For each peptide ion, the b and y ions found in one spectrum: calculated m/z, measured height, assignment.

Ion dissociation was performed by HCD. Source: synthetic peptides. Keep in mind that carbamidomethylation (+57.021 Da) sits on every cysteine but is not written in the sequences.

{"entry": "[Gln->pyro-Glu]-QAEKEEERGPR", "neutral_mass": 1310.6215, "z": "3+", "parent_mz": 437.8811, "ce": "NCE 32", "mz": [175.119,183.076,243.151,272.172,307.672,312.119,329.193,372.193,436.715,440.214,500.762,520.736,565.283,569.257,600.802,698.299], "RelativeIntensity": [4.0,9.0,11.0,2.0,60.0,2.0,12.0,31.0,100.0,2.0,58.0,2.0,23.0,9.0,2.0,7.0], "assignment": ["y_1","b_2","y_4++","y_2","y_5++","b_3","y_3","y_6++","y_7++","b_4","y_8++","b_9++","y_9++","b_5","y_10++","b_6"]}

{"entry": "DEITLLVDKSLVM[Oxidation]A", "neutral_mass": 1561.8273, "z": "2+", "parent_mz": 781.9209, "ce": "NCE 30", "mz": [237.090,245.077,336.159,358.161,449.243,459.209,536.275,572.293,664.370,685.377,779.397,784.445,878.465,899.472,991.549,1104.633,1114.599,1205.681,1227.683,1326.751], "RelativeIntensity": [100.0,98.0,27.0,39.0,3.0,53.0,10.0,31.0,14.0,28.0,43.0,15.0,69.0,3.0,52.0,22.0,13.0,23.0,17.0,14.0], "assignment": ["y_2","b_2","y_3","b_3","y_4","b_4","y_5","b_5","y_6","b_6","y_7","b_7","y_8","b_8","y_9","y_10","b_10","y_11","b_11","b_12"]}

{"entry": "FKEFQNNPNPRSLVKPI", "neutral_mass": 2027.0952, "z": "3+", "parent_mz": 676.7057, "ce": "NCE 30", "mz": [132.102,229.155,276.171,357.250,405.213,552.282,560.846,617.867,674.888,680.340,738.918,786.900,794.383,812.452,836.434,876.973,900.481,908.426,909.588,1119.522], "RelativeIntensity": [1.0,100.0,18.0,7.0,10.0,3.0,4.0,3.0,4.0,2.0,6.0,7.0,2.0,12.0,21.0,23.0,35.0,4.0,2.0,2.0], "assignment": ["y_1","y_2","b_2","y_3","b_3","b_4","y_10++","y_11++","y_12++","b_5","y_13++","b_13++","b_6","y_14++","b_14++","y_15++","b_15++","b_7","y_8","b_9"]}

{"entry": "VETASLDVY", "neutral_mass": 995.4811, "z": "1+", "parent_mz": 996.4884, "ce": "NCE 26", "mz": [229.118,281.150,330.166,396.177,401.203,488.235,509.261,596.293,601.319,667.330,716.346,768.377,815.415], "RelativeIntensity": [12.0,6.0,16.0,2.0,17.0,55.0,4.0,5.0,21.0,2.0,100.0,5.0,31.0], "assignment": ["b_2","y_2","b_3","y_3","b_4","b_5","y_4","y_5","b_6","y_6","b_7","y_7","b_8"]}

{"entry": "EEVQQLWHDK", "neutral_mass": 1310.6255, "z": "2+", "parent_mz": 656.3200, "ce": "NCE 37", "mz": [147.113,259.092,262.140,358.161,399.199,585.278,614.278,698.362,826.421,954.479,1053.548], "RelativeIntensity": [24.0,96.0,55.0,11.0,100.0,72.0,5.0,36.0,25.0,18.0,20.0], "assignment": ["y_1","b_2","y_2","b_3","y_3","y_4","b_5","y_5","y_6","y_7","y_8"]}

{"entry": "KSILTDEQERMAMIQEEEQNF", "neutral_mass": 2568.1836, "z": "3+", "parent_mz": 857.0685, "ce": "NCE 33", "mz": [166.086,216.134,280.129,329.218,408.188,442.302,543.350,600.815,658.377,666.335,701.853,767.374,787.420,823.916,887.945,952.466,1016.988,1081.509,1177.536,1200.622], "RelativeIntensity": [49.0,13.0,36.0,19.0,9.0,18.0,9.0,11.0,13.0,10.0,61.0,100.0,5.0,63.0,53.0,29.0,30.0,15.0,4.0,4.0], "assignment": ["y_1","b_2","y_2","b_3","y_3","b_4","b_5","b_10++","b_6","b_11++","b_12++","b_13++","b_7","b_14++","b_15++","b_16++","b_17++","b_18++","y_19++","b_10"]}